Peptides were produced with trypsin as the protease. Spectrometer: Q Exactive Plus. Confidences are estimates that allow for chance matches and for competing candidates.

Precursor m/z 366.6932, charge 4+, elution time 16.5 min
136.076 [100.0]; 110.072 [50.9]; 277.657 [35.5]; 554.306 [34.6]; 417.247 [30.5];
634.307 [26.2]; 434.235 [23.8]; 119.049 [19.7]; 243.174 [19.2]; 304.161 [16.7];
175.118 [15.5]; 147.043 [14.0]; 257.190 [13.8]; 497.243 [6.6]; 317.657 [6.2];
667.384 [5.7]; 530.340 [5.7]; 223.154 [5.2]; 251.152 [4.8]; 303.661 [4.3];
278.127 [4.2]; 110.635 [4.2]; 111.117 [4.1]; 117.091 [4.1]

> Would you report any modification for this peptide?
Modifications to report: none.

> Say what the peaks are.
110.072 [Imm-H]; 136.076 [Imm-Y]; 175.118 [y1]; 223.154 [int HI-CO]; 251.152 [int HI]; 277.657 [y4 2+]; 304.161 [y2]; 417.247 [y3]; 434.235 [y10 3+]; 554.306 [y4]; 667.384 [y5]

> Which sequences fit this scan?
YNRPEHIHIER
Estimated confidence: almost certain, 99%

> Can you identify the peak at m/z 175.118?
The ion y1 accounts for m/z 175.118: the last residue (R), charge 1+.

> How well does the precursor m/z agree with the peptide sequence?
+0.5 ppm, based on a calculated m/z of 366.6930.

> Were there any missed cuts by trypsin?
No.